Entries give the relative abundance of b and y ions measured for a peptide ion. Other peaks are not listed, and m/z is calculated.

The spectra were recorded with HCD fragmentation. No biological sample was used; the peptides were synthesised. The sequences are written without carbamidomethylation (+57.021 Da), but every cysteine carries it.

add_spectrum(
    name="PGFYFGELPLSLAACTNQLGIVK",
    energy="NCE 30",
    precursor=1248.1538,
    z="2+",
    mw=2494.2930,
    mz_values=[147.11,155.08,246.18,302.15,416.29,465.21,529.37,657.43,669.30,771.47,798.35,872.52,911.43,1008.48,1032.55,1103.59,1121.57,1174.62,1208.60,1287.71,1374.74,1463.76,1487.83,1584.88,1697.96],
    intensity_values=[9,19,10,53,24,46,12,5,11,4,72,13,83,10,23,29,17,40,5,12,23,3,4,100,5],
    ann=["y1","b2","y2","b3","y4","b4","y5","y6","b6","y7","b7","y8","b8","b9","y9","y10","b10","y11","b11","y12","y13","b14","y14","y15","y16"]
)

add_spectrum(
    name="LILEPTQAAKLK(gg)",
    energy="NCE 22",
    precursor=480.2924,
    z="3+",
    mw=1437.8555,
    mz_values=[227.18,261.16,322.71,340.26,374.24,386.74,437.26,469.30,485.79,502.33,550.31,573.37,606.85,644.41,663.39,667.40,772.47,795.46,873.52,970.57],
    intensity_values=[31,4,2,5,3,3,2,9,100,5,11,14,41,22,9,3,6,3,2,8],
    ann=["b2","y1","y5++","b3","y2","y6++","y7++","b4","y8++","y3","y9++","y4","y10++","y5","y11++","b6","y6","b7","y7","y8"]
)

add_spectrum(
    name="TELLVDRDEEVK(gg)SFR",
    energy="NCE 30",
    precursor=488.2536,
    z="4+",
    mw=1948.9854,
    mz_values=[175.12,231.10,322.19,326.18,344.18,375.72,409.22,440.24,457.27,471.75,498.58,536.28,556.33,573.97,600.79,640.32,651.36,697.84,747.37,750.43,803.91,879.47,942.49,1071.53,1200.57],
    intensity_values=[7,53,8,8,13,6,47,1,3,1,8,20,1,7,1,7,18,27,100,4,45,1,1,1,4],
    ann=["y1","b2","y2","y4++","b3","y5++","y3","y6++","b4","b8++","y11+++","y12+++","b5","y13+++","b10++","y9++","y4","y10++","y11++","y5","y12++","y6","b8","b9","b10"]
)